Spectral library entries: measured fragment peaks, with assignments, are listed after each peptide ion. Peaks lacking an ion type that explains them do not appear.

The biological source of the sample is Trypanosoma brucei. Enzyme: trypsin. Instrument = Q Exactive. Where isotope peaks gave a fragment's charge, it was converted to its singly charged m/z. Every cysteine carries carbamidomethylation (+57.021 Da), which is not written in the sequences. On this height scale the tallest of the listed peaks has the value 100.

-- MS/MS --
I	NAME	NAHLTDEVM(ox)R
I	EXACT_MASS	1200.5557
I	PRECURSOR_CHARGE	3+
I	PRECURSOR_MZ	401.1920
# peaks
[102.056,25%] immonium E
[104.053,66%] immonium M
[110.072,100%] immonium H
[112.087,7%] immonium R-NH3
[158.093,21%] a2
[175.119,56%] y1
[186.089,11%] b2
[211.116,9%] y3 2+
[258.157,55%] y2-CH4SO
[305.134,8%] b3-H2O
[322.151,51%] y2
[357.226,21%] y3-CH4SO
[421.221,15%] y3
[436.230,9%] b4
[486.269,15%] y4-CH4SO
[601.294,7%] y5-CH4SO
[652.306,11%] b6
Confidence: near certain, 99%

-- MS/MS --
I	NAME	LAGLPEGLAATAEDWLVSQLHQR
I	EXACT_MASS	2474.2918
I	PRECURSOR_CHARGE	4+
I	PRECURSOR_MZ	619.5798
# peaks
[102.056,9%] immonium E
[157.134,14%] a2
[159.091,37%] immonium W
[175.119,26%] y1
[185.129,28%] b2
[242.150,38%] b3
[284.125,42%] internal-PEG
[303.179,18%] y2
[397.212,6%] internal-GLPE
[440.239,29%] y3
[553.322,22%] y4
[610.354,7%] a7
[638.349,9%] b7
[681.373,8%] y5
[768.413,100%] y6
[867.478,80%] y7
[976.547,5%] b11-H2O
[980.562,24%] y8
Confidence: near certain, 99%

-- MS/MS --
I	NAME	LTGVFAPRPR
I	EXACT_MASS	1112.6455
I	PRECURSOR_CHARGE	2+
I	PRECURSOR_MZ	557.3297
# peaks
[112.087,1%] immonium R-NH3
[120.081,5%] immonium F
[175.119,7%] y1
[187.144,5%] a2
[197.129,2%] b2-H2O
[215.139,4%] b2
[254.149,7%] b3-H2O
[508.300,3%] y4-NH3
[525.326,6%] y4
[579.338,2%] y5-NH3
[596.362,2%] y5
[726.406,6%] y6-NH3
[743.432,13%] y6
[842.495,2%] b8
[882.496,4%] y8-NH3
[899.522,13%] y8
[1000.570,13%] y9
[1113.654,100%] parent
Confidence: near certain, 99%